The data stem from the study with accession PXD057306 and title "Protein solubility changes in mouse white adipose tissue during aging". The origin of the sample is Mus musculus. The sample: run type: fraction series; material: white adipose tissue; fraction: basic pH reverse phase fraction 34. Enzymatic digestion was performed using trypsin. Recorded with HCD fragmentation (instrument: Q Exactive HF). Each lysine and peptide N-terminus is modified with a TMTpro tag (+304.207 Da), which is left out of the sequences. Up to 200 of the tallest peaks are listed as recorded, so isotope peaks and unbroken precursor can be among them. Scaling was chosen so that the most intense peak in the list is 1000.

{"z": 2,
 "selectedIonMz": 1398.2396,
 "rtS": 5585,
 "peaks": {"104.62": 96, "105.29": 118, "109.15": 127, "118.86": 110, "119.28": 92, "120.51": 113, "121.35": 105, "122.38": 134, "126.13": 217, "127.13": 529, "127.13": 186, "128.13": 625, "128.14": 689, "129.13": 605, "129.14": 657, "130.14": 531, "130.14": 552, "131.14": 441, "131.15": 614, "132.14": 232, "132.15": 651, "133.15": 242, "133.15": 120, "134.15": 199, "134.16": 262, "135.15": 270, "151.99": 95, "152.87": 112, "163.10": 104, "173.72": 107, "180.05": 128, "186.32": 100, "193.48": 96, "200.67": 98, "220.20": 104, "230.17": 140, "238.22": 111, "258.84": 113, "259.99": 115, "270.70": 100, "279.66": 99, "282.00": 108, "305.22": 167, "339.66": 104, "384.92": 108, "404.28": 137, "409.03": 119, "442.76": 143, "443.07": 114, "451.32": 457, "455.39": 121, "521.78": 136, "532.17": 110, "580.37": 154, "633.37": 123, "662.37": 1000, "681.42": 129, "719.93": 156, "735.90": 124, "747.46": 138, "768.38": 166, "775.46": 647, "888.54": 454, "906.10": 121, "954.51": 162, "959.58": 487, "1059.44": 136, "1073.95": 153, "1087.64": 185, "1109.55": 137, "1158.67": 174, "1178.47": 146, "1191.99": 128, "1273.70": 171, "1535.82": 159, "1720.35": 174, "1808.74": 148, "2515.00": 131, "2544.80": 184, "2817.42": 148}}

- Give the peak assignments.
  - 451.32: y1+ +K
- 580.37: y2+ +E
- 681.42: y3+ +T
- 954.51: y6+ +SGE
- 404.28: b1+ +V
- 662.37: b3+ +EE
- 775.46: b4+ +I
- 888.54: b5+ +L
- 959.58: b6+ +A
- 1087.64: b7+ +Q
- 1158.67: b8+ +A
- 1273.70: b9+ +D
- 747.46: a4+
- 305.22: cleaved tag
- 126.13: reporter ion
- 127.13: reporter ion
- 127.13: reporter ion
- 128.13: reporter ion
- 128.14: reporter ion
- 129.13: reporter ion
- 129.14: reporter ion
- 130.14: reporter ion
- 130.14: reporter ion
- 131.14: reporter ion
- 131.15: reporter ion
- 132.14: reporter ion
- 132.15: reporter ion
- 133.15: reporter ion
- 133.15: reporter ion
- 134.15: reporter ion
- 134.16: reporter ion
- 135.15: reporter ion

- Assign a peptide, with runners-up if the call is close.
  VEEILAQADYLYESGETEK [secure]

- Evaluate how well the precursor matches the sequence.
  Against the calculated m/z of 1398.2278, the error is +8.5 ppm.

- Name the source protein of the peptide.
  Regulator of microtubule dynamics protein 1 (Rmdn1, Q9DCV4), residues 78 to 96.

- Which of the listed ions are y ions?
  y1, y2, y3 and y6.